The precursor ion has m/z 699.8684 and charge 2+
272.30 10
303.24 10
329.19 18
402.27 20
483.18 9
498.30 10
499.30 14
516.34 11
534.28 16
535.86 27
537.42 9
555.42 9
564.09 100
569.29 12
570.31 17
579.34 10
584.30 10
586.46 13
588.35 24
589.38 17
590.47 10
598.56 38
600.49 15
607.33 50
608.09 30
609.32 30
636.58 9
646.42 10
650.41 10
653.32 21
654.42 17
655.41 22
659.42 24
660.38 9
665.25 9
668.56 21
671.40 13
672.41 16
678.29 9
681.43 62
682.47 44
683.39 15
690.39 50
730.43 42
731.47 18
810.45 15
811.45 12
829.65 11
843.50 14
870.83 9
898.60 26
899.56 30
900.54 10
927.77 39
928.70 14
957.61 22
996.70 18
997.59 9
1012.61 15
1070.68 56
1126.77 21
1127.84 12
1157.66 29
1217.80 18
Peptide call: AAVTGTSQLQLFY [99%]
Mods: none
Molecular formula: C64H99N15O20
Precursor error: +2.3 ppm
Intensity explained: 20%
Bond coverage: 7 of 12
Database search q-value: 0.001
Protein match: Porin (MXAN_5855, Q1D031)
Organism: Myxococcus xanthus
Observed mass: 1397.722 Da
Order taken from the database: A1-V3, T4-T6, Q8-L9
Ions assigned:
  1070.68 b11
  690.39 p-H2O++
  1157.66 y10
  898.60 y7
  588.35 b7
  957.61 b10
  329.19 y2
  1217.80 b12
  570.31 y4
  829.65 b9

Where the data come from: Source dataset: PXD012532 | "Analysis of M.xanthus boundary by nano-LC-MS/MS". Sample from Myxococcus xanthus DK 1622. Colony cells at interaction zone scraped from CTT agar, sonicated in PBS, reduced/alkylated, filter desalted, trypsin in-solution digest, ZipTip C18; nano-LC C18 (Reprosil) 120 min gradient, LTQ Orbitrap Velos Pro, DDA top10 CID. The sample: strain: DK1622; material: colony cells from interaction zone; medium: CTT agar (1.5%); pairing: wild type with wild type (non-boundary); genotype: wild type. Proteins were digested with trypsin. The instrument in this experiment was LTQ Orbitrap Velos; ions were fragmented by CID. Expect fragment mass errors of up to 0.5 m/z.